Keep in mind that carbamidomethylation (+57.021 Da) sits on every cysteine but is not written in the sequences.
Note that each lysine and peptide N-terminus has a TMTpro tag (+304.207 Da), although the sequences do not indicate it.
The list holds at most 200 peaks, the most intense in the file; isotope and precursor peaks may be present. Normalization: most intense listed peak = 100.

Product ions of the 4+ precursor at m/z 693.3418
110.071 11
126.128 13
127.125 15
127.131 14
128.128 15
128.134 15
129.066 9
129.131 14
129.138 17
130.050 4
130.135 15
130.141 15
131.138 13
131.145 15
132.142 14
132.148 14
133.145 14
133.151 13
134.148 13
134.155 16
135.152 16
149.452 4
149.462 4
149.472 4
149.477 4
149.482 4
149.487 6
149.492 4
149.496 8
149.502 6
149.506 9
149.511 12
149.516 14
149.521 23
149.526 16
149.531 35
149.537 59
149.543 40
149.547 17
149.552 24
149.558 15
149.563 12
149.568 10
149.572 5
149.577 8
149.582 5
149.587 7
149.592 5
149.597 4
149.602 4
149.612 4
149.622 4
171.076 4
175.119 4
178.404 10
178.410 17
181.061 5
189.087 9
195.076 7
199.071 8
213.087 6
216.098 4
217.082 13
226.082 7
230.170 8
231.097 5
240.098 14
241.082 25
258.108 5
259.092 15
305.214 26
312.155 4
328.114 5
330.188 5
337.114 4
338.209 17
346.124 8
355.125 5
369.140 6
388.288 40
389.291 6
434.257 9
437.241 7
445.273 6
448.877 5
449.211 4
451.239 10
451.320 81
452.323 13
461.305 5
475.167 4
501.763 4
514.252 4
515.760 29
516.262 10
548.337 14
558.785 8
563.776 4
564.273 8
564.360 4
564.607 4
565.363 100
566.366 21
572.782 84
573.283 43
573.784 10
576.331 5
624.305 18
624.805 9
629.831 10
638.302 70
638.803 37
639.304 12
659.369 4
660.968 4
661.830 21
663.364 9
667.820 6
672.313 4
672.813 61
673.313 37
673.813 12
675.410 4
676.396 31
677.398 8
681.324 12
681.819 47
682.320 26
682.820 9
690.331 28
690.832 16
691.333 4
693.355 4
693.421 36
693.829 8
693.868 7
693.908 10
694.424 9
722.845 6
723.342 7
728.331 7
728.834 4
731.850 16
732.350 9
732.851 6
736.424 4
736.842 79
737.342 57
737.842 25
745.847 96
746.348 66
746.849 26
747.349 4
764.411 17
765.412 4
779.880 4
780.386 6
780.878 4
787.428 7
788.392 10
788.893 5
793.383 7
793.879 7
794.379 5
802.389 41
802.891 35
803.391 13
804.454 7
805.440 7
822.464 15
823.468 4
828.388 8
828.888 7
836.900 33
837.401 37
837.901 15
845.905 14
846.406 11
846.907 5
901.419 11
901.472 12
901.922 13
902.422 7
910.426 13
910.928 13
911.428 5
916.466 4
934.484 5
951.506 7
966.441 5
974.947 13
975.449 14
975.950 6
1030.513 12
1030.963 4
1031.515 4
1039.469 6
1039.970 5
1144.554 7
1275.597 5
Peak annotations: 110.071 -> immonium H, 126.128 -> reporter, 127.125 -> reporter, 127.131 -> reporter, 128.128 -> reporter, 128.134 -> reporter, 129.131 -> reporter, 129.138 -> reporter, 130.135 -> reporter, 130.141 -> reporter, 131.138 -> reporter, 131.145 -> reporter, 132.142 -> reporter, 132.148 -> reporter, 133.145 -> reporter, 133.151 -> reporter, 134.148 -> reporter, 134.155 -> reporter, 135.152 -> reporter, 189.087 -> internal SE-28, 199.071 -> internal SE-18, 216.098 -> internal SQ, 217.082 -> internal SE, 231.097 -> internal EE-28, 240.098 -> internal EQ-18, 241.082 -> internal EE-18, 258.108 -> internal EQ, 259.092 -> internal EE, 305.214 -> intact tag, 328.114 -> internal SEE-18, 346.124 -> internal SEE, 434.257 -> b1, 451.239 -> b5^2, 451.320 -> y1, 452.323 -> y1 isotope, 475.167 -> internal SEEE, 515.760 -> b6^2, 516.262 -> b6^2 isotope, 548.337 -> y2-17, 563.776 -> b7-18^2, 564.273 -> b7-17^2, 565.363 -> y2, 566.366 -> y2 isotope, 572.782 -> b7^2, 573.283 -> b7^2 isotope, 573.784 -> b7^2 2nd isotope, 638.302 -> b8^2, 638.803 -> b8^2 isotope, 639.304 -> b8^2 2nd isotope, 663.364 -> b3, 672.813 -> b9-18^2, 673.313 -> b9-18^2 isotope, 673.813 -> b9-18^2 2nd isotope, 675.410 -> y3-18, 676.396 -> y3-17, 677.398 -> y3-17 isotope, 681.819 -> b9^2, 682.320 -> b9^2 isotope, 682.820 -> b9^2 2nd isotope, 736.842 -> b10-18^2, 737.342 -> b10-18^2 isotope, 737.842 -> b10-18^2 2nd isotope, 745.847 -> b10^2, 746.348 -> b10^2 isotope, 746.849 -> b10^2 2nd isotope, 747.349 -> b10^2 3rd isotope, 764.411 -> b4, 765.412 -> b4 isotope, 793.383 -> b11-18^2, 793.879 -> b11-18^2 isotope, 794.379 -> b11-18^2 2nd isotope, 802.389 -> b11^2, 802.891 -> b11^2 isotope, 803.391 -> b11^2 2nd isotope, 804.454 -> y4-18, 805.440 -> y4-17, 822.464 -> y4, 823.468 -> y4 isotope, 836.900 -> b12-18^2, 837.401 -> b12-18^2 isotope, 837.901 -> b12-18^2 2nd isotope, 845.905 -> b12^2, 846.406 -> b12^2 isotope, 846.907 -> b12^2 2nd isotope, 901.419 -> b13-18^2, 901.472 -> b5, 901.922 -> b13-17^2, 902.422 -> b13-17^2 isotope, 910.426 -> b13^2, 910.928 -> b13^2 isotope, 911.428 -> b13^2 2nd isotope, 934.484 -> y5-17, 951.506 -> y5, 966.441 -> b14-17^2, 974.947 -> b14^2, 975.449 -> b14^2 isotope, 975.950 -> b14^2 2nd isotope, 1030.513 -> b6, 1030.963 -> b15-17^2, 1031.515 -> b6 isotope, 1039.469 -> b15^2, 1039.970 -> b15^2 isotope, 1144.554 -> b7, 1275.597 -> b8
Candidate: ETQTHENMSQLSEEEQNK (99%)
Calculated mass: 2769.3372 Da; Matched intensity: 68%; Cleavages seen: 16 of 17; Protein match: Kanadaptin (SLC4A1AP, Q9BWU0); Position in protein: 647-664; Observed mass: 2769.338 Da

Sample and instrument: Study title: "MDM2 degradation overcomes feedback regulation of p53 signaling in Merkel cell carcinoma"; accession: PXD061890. The sample comes from Homo sapiens. The study tests whether degrading MDM2 (KTX-049, KT-253) activates p53 more potently than inhibiting it (DS-3032) in Merkel cell carcinoma. In this dataset, virus-positive MCC cell lines MKL-1 and WaGa were treated in triplicate with DMSO, KTX-049 or DS-3032 for 1 or 24 h. Their proteomes were profiled by TMT multiplexing, with each run being one fraction of a cell-line plex. Digestion protease: trypsin. Fragmentation by HCD; spectra measured on Orbitrap Fusion Lumos.